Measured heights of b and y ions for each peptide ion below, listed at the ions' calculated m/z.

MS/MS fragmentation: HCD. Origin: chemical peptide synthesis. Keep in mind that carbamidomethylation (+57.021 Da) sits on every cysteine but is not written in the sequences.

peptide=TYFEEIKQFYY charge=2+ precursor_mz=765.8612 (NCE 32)
265.118: 100 b2
345.145: 47 y2
182.081: 43 y1
748.366: 36 y5
1039.510: 27 b8
670.272: 23 b5
1186.578: 19 b9
412.187: 18 b3
783.356: 15 b6
541.229: 13 b4
1266.604: 11 y9
861.451: 10 y6
990.493: 10 y7
1119.536: 8 y8
520.258: 6 b8++
911.451: 6 b7
620.271: 5 y4
1349.641: 2 b10

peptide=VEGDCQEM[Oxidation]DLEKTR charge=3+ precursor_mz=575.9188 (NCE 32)
749.319: 100 y12++
813.840: 49 y13++
229.118: 42 b2
663.295: 34 y10++
720.808: 15 y11++
533.304: 14 y4
646.388: 14 y5
761.415: 14 y6
175.119: 13 y1
1037.493: 13 y8
276.167: 12 y2
404.262: 11 y3
519.250: 10 y8++
583.280: 9 y9++
454.729: 7 y7++
908.451: 7 y7
286.140: 5 b3

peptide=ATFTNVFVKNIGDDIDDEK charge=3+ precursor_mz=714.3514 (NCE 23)
984.981: 100 y17++
906.369: 77 y8
911.447: 70 y16++
754.367: 62 y13++
860.923: 47 y15++
173.092: 32 b2
803.902: 25 y14++
631.299: 24 y11++
680.833: 16 y12++
276.155: 13 y2
849.347: 13 y7
561.801: 12 b10++
634.320: 12 b6
618.343: 10 b11++
1122.594: 10 b10
734.320: 9 y6
1133.496: 9 y10
421.208: 8 b4
619.293: 7 y5
880.456: 7 b8
1019.453: 6 y9
1035.505: 6 y18++
506.209: 5 y4
510.230: 5 y9++
391.182: 4 y3
535.251: 4 b5
781.388: 4 b7
147.113: 3 y1
320.160: 2 b3
453.688: 2 y8++
567.251: 2 y10++
646.854: 2 b12++
704.367: 2 b13++
933.449: 2 b17++
1008.551: 2 b9
1261.591: 2 y11
504.779: 1 b9++
997.971: 1 b18++

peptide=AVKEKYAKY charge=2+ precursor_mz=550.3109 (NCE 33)
465.258: 100 y7++
929.509: 78 y7
459.774: 61 b8++
801.414: 43 y6
790.446: 26 b7
514.792: 22 y8++
672.372: 21 y5
171.113: 20 b2
310.176: 19 y2
182.081: 15 y1
428.250: 14 b4
544.277: 14 y4
719.409: 12 b6
381.213: 11 y3
556.345: 8 b5
299.208: 6 b3
1028.578: 5 y8
918.541: 4 b8

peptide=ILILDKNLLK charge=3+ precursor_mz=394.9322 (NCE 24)
478.811: 100 y8++
535.353: 73 y9++
227.175: 38 b2
843.530: 37 y7
422.269: 35 y7++
730.446: 31 y6
147.113: 13 y1
810.508: 9 b7
615.419: 7 y5
260.197: 5 y2
487.324: 5 y4
365.727: 4 y6++
923.592: 3 b8
308.213: 2 y5++
340.259: 2 b3

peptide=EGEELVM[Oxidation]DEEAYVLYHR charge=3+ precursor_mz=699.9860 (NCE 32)
588.325: 100 y4
475.241: 76 y3
687.394: 69 y5
921.494: 66 y7
850.457: 64 y6
721.324: 58 y11++
1050.537: 42 y8
175.119: 37 y1
770.859: 36 y12++
312.178: 31 y2
1294.606: 27 y10
187.071: 25 b2
316.114: 19 b3
1179.579: 19 y9
827.401: 14 y13++
445.157: 13 b4
647.807: 13 y10++
558.241: 5 b5
590.293: 5 y9++
1441.642: 5 y11
294.666: 4 y4++
657.309: 4 b6
461.251: 3 y7++
804.344: 3 b7

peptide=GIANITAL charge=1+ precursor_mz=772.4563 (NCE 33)
356.193: 100 b4
469.277: 62 b5
171.113: 36 b2
242.150: 36 b3
570.325: 26 b6
641.362: 15 b7
304.187: 13 y3
203.139: 7 y2

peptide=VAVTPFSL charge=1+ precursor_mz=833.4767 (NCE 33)
463.255: 100 y4
564.303: 26 y5
171.113: 22 b2
270.181: 19 b3
371.229: 19 b4
366.202: 13 y3
219.134: 9 y2
468.282: 3 b5
615.350: 2 b6
702.382: 1 b7

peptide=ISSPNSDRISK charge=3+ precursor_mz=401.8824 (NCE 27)
458.746: 100 y8++
545.778: 58 y10++
502.262: 45 y9++
819.432: 9 y7
705.389: 8 y6
916.485: 8 y8
201.123: 7 b2
410.220: 4 y7++
147.113: 3 y1
234.145: 3 y2
503.330: 3 y4
618.357: 2 y5
857.411: 2 b8

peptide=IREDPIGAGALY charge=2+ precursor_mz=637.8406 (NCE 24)
980.516: 100 b10
490.762: 67 b10++
455.243: 34 b9++
295.165: 33 y2
547.304: 32 b11++
1093.600: 26 b11
182.081: 22 y1
724.399: 20 b6
852.457: 20 b8
909.479: 17 b9
551.282: 8 y6
514.262: 6 b4
781.420: 6 b7
423.224: 5 y4
426.732: 5 b8++
761.419: 4 y8
366.202: 2 y3
494.261: 2 y5

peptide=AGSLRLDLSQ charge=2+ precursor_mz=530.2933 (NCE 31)
147.076: 100 y1
913.510: 85 b9
826.478: 82 b8
234.108: 81 y2
713.394: 55 b7
216.098: 13 b3
457.259: 13 b9++
485.283: 10 b5
731.405: 9 y6
129.066: 8 b2
931.521: 8 y8
357.201: 6 b7++
598.367: 6 b6
844.489: 6 y7
413.743: 5 b8++
988.542: 4 y9
329.182: 3 b4
466.264: 3 y8++
347.193: 2 y3

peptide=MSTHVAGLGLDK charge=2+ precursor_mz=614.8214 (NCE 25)
673.388: 100 y7
505.785: 74 y10++
455.261: 67 y9++
556.255: 56 b5
772.456: 56 y8
549.301: 42 y11++
457.186: 35 b4
602.351: 32 y6
262.140: 23 y2
627.292: 22 b6
909.515: 22 y9
147.113: 21 y1
1082.530: 19 b11
432.245: 18 y4
797.397: 13 b8
854.419: 11 b9
1010.563: 11 y10
967.503: 10 b10
1097.595: 10 y11
219.080: 7 b2
684.313: 7 b7
545.329: 6 y5
375.224: 3 y3
320.127: 2 b3
541.769: 2 b11++